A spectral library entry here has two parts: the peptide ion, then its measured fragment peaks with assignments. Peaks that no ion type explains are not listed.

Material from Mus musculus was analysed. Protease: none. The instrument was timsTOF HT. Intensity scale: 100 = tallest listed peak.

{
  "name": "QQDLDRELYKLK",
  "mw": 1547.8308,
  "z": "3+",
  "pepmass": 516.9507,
  "data": [[240.097,8,"b2-NH3"],[355.125,6,"b3-NH3"],[510.950,100,"prec-H2O^3"],[524.292,8,"y8-NH3^2"],[532.809,7,"y8^2"],[533.310,8,"y8^2 iso1"],[551.359,13,"y4"],[572.271,9,"b9-H2O^2"],[589.356,8,"y9^2"],[636.326,7,"b10-H2O^2"],[646.866,57,"y10^2"],[710.898,15,"y11^2"],[776.450,12,"y6-NH3"]]
}
Reliability: 99%

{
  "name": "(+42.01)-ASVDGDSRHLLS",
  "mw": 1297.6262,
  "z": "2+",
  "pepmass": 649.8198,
  "data": [[415.176,8,"b4"],[442.733,10,"y8^2"],[443.237,10,"y8^2 iso1"],[484.216,100,"b9^2"],[491.249,9,"y9-H2O^2"],[500.255,10,"y9^2"],[540.759,96,"b10^2"],[549.775,8,"y10^2"],[588.291,10,"b11-H2O^2"],[593.300,52,"y11^2"],[597.298,35,"b11^2"],[597.801,48,"b11^2 iso1"],[640.819,35,"prec-H2O^2"],[712.410,32,"y6"],[827.447,11,"y7"],[830.362,23,"b8"],[884.457,61,"y8"],[967.424,38,"b9"],[981.468,9,"y9-H2O"],[999.488,79,"y9"],[1080.508,14,"b10"],[1098.546,14,"y10"],[1185.585,7,"y11"]]
}
Reliability: 99%